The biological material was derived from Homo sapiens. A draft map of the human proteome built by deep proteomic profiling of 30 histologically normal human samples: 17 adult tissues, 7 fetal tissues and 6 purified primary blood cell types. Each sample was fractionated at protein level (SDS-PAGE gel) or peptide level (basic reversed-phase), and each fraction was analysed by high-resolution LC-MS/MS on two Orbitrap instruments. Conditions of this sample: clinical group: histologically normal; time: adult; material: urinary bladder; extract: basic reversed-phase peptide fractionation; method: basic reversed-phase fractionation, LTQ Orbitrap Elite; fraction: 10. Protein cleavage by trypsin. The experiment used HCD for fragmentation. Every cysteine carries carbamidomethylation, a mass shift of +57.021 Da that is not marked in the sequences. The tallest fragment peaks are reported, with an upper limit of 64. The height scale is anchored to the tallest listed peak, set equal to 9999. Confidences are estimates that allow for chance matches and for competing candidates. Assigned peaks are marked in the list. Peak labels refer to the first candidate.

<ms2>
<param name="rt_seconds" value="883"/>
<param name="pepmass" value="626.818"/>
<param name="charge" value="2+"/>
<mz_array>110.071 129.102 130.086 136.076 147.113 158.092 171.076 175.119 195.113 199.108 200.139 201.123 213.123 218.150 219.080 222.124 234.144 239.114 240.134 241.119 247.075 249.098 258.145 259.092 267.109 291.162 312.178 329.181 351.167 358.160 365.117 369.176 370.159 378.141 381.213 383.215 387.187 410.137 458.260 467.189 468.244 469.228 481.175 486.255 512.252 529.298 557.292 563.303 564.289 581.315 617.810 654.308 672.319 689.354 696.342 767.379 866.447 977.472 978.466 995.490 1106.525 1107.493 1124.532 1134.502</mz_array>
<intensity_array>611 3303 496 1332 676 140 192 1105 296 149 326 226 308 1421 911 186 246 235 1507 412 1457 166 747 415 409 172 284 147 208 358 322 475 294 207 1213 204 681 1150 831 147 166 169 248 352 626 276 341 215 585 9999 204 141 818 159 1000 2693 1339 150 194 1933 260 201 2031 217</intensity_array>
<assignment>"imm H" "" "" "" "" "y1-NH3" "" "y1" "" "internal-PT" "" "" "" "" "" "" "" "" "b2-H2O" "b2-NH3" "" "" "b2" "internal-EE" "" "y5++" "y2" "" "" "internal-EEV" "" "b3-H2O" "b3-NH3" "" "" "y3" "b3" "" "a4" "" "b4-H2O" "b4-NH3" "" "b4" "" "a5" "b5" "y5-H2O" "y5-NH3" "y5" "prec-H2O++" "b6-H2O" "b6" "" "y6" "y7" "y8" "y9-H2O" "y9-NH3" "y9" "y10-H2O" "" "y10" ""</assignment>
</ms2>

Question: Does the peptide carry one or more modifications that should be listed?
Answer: No, none to report.

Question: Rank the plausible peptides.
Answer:
  KEEVADPTAHR - 0.99

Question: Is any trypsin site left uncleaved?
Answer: 1, located after K1.

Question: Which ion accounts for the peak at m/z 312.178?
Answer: That peak, m/z 312.178, is y2: the last 2 residues (HR), charge 1+.

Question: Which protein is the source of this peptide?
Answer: KN motif and ankyrin repeat domain-containing protein 2 (KANK2, Q63ZY3), residues 486 to 496.